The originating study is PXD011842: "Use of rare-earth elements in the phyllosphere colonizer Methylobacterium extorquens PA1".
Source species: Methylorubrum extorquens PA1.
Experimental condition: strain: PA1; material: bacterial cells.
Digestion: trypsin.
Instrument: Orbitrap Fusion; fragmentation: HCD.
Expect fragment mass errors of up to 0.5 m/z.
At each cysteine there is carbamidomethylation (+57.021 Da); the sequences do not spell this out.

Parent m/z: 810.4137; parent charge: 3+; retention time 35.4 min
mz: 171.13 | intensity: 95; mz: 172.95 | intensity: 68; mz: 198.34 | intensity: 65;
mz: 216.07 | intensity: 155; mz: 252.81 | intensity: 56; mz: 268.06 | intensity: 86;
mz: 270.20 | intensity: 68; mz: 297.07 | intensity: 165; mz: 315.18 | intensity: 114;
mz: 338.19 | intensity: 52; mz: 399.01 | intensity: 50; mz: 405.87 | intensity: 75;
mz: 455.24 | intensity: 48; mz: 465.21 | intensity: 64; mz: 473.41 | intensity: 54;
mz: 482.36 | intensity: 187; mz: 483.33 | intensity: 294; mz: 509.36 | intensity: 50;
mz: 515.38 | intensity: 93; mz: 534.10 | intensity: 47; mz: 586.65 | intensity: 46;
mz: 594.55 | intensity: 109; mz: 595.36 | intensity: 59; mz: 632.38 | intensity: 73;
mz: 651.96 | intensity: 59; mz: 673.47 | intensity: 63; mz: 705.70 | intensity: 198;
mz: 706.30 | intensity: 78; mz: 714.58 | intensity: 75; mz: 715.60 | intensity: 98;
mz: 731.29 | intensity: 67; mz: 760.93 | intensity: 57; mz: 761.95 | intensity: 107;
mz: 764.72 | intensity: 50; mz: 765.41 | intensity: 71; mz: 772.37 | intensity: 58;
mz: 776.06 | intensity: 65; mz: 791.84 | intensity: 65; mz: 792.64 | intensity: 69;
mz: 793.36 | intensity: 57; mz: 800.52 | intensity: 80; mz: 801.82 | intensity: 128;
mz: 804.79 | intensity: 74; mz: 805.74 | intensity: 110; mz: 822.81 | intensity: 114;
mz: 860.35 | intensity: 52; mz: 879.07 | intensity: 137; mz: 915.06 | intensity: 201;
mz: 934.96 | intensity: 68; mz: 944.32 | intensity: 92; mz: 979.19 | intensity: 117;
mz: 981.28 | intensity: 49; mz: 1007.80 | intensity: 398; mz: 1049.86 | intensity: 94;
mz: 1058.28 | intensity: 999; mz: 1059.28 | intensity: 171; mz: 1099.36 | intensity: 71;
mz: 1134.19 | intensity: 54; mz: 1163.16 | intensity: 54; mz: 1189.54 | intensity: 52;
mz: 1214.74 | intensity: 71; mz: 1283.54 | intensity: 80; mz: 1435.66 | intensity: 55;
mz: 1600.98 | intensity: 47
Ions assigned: 515.38 (y5), 1214.74 (y12), 715.60 (y14(2+)), 879.07 (y17(2+)), 979.19 (y19(2+)), 1007.80 (y20(2+)), 1058.28 (y21(2+)), 216.07 (b2), 315.18 (b3), 473.41 (b5), 673.47 (b7), 761.95 (b23(3+)), 297.07 (b3-H2O), 455.24 (b5-H2O), 822.81 (y16(2+) or b17(2+))
Candidates:
1. NTVTGEALDVSQGKEGGRDTPAVK - 90%
Modifications: none; Theoretical neutral mass: 2428.2194 Da; Bond coverage: 9 of 23; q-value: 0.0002; Observed mass: 2428.219 Da; Residues the ladder does not order: N1-T2, E6-A7, L8-V10, S11-Q12, G13-D19, T20-V23